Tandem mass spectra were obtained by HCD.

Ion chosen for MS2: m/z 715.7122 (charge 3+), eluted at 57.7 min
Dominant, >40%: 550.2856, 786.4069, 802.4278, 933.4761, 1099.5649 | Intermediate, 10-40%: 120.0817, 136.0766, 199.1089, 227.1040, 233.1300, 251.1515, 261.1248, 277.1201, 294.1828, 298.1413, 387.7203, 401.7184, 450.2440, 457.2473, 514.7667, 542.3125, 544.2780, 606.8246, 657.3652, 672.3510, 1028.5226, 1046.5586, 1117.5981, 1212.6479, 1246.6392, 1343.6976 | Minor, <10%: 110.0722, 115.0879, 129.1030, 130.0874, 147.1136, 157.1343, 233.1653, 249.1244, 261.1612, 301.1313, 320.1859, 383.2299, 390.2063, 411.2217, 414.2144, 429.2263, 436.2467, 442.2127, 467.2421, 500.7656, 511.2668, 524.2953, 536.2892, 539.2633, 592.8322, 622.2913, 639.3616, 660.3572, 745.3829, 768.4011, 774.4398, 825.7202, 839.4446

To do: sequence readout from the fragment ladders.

The uncharged mass of the precursor at m/z 715.7122 (3+) is 2144.115 Da.

Start at 19.018 (water plus a proton) and follow the y series from the C-terminus:
y1 147.1136: +128.0958 = K
y2 294.1828: +147.0692 = F
y3 457.2473: +163.0645 = Y
y4 544.2780: +87.0307 = S
y5 657.3652: +113.0872 = L/I
y6 786.4069: +129.0417 = E
y7 933.4761: +147.0692 = F
y8 1046.5586: +113.0825 = L/I
y9 1117.5981: +71.0395 = A
y10 1246.6392: +129.0411 = E
y11 1343.6976: +97.0584 = P
Between the last y ion and the whole peptide (MH+): 801.42 = residues not identified by this step

b ladder, starting at 1.007 for a proton, read from the N-terminus:
b? 429.2263: +428.2190 = residues not identified by this step
b? 542.3125: +113.0862 = L/I
b? 639.3616: +97.0491 = P
b? 802.4278: +163.0662 = Y
b? 1028.5226: +226.0948 = a gap that may be E + P (this step gives no order)
b? 1099.5649: +71.0423 = A
b? 1212.6479: +113.0830 = L/I

Putting the steps together: [428.2190 Da]LPYPEALFELSYFK. This is not a full sequence. Leu and Ile weigh the same, so both are written L.

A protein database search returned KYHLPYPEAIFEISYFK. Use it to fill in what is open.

Gap 428.2190 -> KYH (428.217)
Calculated mass 2144.098 Da; observed 2144.115 Da.

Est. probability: 99%
Annotation:
110.07  imm H
120.08  imm F
129.10  y1-H2O
130.09  y1-NH3
136.08  imm Y
147.11  y1
199.11  int(PE-CO)
227.10  int(PE)
233.13  int(PY-CO)
233.17  int(IF-CO)
249.12  int(FE-CO)
251.15  int(HL)
261.12  int(PY)
261.16  int(IF)
277.12  int(FE)
294.18  y2
298.14  int(PEA)
301.13  int(YH)
320.19  b5++
390.21  int(IFE)
401.72  b6++
414.21  int(YHL)
429.23  b3
450.24  b7++
457.25  y3
467.24  y7++
511.27  int(YHLP)
514.77  b8++
524.30  b4-H2O
542.31  b4
544.28  y4
550.29  b9++
606.82  b10++
639.36  b5
657.37  y5
672.35  y11++
768.40  y6-H2O
786.41  y6
802.43  b6
933.48  y7
1028.52  b8
1046.56  y8
1099.56  b9
1117.60  y9
1212.65  b10
1246.64  y10
1343.70  y11